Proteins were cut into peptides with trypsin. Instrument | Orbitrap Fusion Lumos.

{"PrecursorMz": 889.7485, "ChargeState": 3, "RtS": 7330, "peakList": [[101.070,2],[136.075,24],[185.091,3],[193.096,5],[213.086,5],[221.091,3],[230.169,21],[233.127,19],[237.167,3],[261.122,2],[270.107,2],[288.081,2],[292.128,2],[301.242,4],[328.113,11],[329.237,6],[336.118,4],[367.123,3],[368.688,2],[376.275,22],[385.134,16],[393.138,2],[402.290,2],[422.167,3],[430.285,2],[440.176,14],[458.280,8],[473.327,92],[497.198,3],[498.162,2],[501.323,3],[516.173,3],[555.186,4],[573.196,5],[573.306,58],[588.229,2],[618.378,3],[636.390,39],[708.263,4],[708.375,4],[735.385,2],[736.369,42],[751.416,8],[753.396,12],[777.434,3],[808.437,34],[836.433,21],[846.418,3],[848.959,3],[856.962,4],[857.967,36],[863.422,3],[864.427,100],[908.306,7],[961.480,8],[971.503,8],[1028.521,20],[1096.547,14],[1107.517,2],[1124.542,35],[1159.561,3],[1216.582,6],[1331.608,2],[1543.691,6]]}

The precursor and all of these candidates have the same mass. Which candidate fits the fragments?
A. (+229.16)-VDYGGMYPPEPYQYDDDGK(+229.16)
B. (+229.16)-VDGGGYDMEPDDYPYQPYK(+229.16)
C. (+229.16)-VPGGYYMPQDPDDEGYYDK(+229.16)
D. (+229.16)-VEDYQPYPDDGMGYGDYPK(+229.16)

D. Count of matched b and y ions: 2 for A, 3 for B, 2 for C and 19 for D.

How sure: 0.99
Fragment annotation:
- y1, 376.275
- y2, 473.327
- y2²⁺, 237.167
- y3, 636.390
- y4, 751.416
- y5, 808.437
- y6, 971.503
- y7, 1028.521
- y8, 1159.561
- y9, 1216.582
- y10, 1331.608
- y12, 1543.691
- b1, 329.237
- b2, 458.280
- b3, 573.306
- b4, 736.369
- b5, 864.427
- b6, 961.480
- b7, 1124.542
- y3-H2O, 618.378
- b5-H2O, 846.418
- b7-NH3, 1107.517
- a1, 301.242
- a2, 430.285
- a4, 708.375
- a5, 836.433
- a7, 1096.547
- internal-PD-CO, 185.091
- internal-GY-CO, 193.096
- internal-PD, 213.086
- internal-GY, 221.091
- internal-PY-CO, 233.127
- internal-PY, 261.122
- internal-DDG, 288.081
- internal-YQ, 292.128
- internal-PDD, 328.113
- internal-YGD, 336.118
- internal-PDDG, 385.134
- internal-GYGD, 393.138
- internal-PDDGM, 516.173
- internal-PDDGMG, 573.196
- internal-PYPDD, 588.229
- immonium Q, 101.070
- immonium Y, 136.075
- intact tag, 230.169